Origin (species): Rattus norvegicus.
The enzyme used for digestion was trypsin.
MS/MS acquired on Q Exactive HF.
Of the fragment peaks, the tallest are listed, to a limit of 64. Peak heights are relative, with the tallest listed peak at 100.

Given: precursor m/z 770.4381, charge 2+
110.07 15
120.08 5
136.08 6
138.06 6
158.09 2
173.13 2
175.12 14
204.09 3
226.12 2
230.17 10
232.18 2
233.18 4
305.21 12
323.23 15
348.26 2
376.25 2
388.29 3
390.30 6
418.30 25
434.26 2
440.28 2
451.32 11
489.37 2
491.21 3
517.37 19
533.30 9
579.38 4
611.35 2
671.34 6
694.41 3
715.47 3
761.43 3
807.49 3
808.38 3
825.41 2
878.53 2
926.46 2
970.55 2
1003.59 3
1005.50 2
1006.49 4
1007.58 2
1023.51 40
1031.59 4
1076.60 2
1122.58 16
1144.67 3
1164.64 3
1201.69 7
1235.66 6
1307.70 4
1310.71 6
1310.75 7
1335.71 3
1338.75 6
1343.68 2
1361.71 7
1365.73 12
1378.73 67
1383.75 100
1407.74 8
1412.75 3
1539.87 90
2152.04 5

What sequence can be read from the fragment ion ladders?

Since the precursor at m/z 770.4381 has charge 2+, its neutral mass is 1538.862 Da.

Beginning at water plus a proton (19.018), read the y ions from the C-terminus:
y1 175.12: +156.10 = R
y 533.30: +358.18 = residues left unassigned
y 825.41: +292.11 = tentatively E + Y, order unknown
y 926.46: +101.05 = T
y 1023.51: +97.05 = P
y 1122.58: +99.07 = V
The whole peptide (MH+) lies 417.29 above the last y ion, matching L/I with the terminal +304.21

b ladder, starting at 1.007 for a proton, read from the N-terminus:
b1 418.30: +417.29 = L/I with the terminal +304.21
b2 517.37: +99.07 = V
b4 715.47: +198.10 = tentatively P + T, order unknown
b5 878.53: +163.06 = Y
b6 1007.58: +129.05 = E

The steps fix (tmtpro)-LVPTYE[358.18]R, where a mass stands for residues that they leave open. Any L could be I.

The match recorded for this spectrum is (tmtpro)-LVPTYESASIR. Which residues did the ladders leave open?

Gap 358.18 -> SASI (358.185)
Whole peptide: calculated 1538.863 Da, measured 1538.862.

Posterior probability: 0.99
Assigned peaks: {"y1 +R": 175.12, "y5": 533.30, "y7 +YE": 825.41, "y8 +T": 926.46, "y9 +P": 1023.51, "y10 +V": 1122.58, "b1 +(tmtpro)-L": 418.30, "b2 +V": 517.37, "b4 +PT": 715.47, "b5 +Y": 878.53, "b6 +E": 1007.58, "y1-NH3": 158.09, "y7-NH3": 808.38, "y9-H2O": 1005.50, "y9-NH3": 1006.49, "b7-H2O": 1076.60, "a1": 390.30, "a2": 489.37, "precursor-H2O^2+": 761.43, "precursor": 1539.87, "internal-PTYE": 491.21, "immonium Y": 136.08, "intact tag": 305.21}